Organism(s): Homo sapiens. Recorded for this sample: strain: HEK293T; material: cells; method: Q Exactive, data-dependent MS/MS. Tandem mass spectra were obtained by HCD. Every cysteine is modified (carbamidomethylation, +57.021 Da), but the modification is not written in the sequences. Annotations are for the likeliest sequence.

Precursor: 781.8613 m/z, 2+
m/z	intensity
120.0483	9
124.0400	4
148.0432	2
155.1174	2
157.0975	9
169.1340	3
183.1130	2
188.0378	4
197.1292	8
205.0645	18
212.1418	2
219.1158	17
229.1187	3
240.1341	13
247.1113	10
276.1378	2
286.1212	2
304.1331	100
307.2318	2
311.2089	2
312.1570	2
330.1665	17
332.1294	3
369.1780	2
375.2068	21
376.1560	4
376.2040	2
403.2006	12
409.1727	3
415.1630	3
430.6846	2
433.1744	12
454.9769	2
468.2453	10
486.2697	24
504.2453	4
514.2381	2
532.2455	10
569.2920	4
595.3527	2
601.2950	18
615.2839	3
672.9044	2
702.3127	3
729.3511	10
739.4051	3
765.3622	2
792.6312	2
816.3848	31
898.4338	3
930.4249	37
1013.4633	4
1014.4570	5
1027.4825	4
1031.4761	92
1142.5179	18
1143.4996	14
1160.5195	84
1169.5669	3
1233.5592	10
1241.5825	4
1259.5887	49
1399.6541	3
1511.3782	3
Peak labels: 330.1665 -> y3, 486.2697 -> y4, 601.2950 -> y5, 729.3511 -> y6, 816.3848 -> y7, 930.4249 -> y8, 1031.4761 -> y9, 1160.5195 -> y10, 1259.5887 -> y11, 157.0975 -> b2, 304.1331 -> b3, 403.2006 -> b4, 532.2455 -> b5, 1233.5592 -> b11, 312.1570 -> y3-H2O, 1013.4633 -> y9-H2O, 1014.4570 -> y9-NH3, 1142.5179 -> y10-H2O, 1143.4996 -> y10-NH3, 1241.5825 -> y11-H2O, 1399.6541 -> y13-CH4SO, 240.1341 -> b3-CH4SO, 286.1212 -> b3-H2O, 468.2453 -> b5-CH4SO, 514.2381 -> b5-H2O, 569.2920 -> b6-CH4SO, 615.2839 -> b6-H2O, 898.4338 -> b9-CH4SO, 276.1378 -> a3, 375.2068 -> a4, 169.1340 -> internal-PV-CO, 197.1292 -> internal-PV, 205.0645 -> internal-GM[Oxidation], 219.1158 -> internal-M[Oxidation]V-CO, 229.1187 -> internal-VE, 247.1113 -> internal-M[Oxidation]V, 376.1560 -> internal-M[Oxidation]VE, 433.1744 -> internal-GM[Oxidation]VE
Assignment: VGM[Oxidation]VETNSQDRPVD [0.99]
Formula: C62H103N19O26S
Calculated mass: 1561.7042 Da
Mass error: +2.4 ppm
Bonds covered: 10 of 13
Protein match: Peptidyl-prolyl cis-trans isomerase-like 1 (PPIL1, Q9Y3C6)
Position in protein: 142-155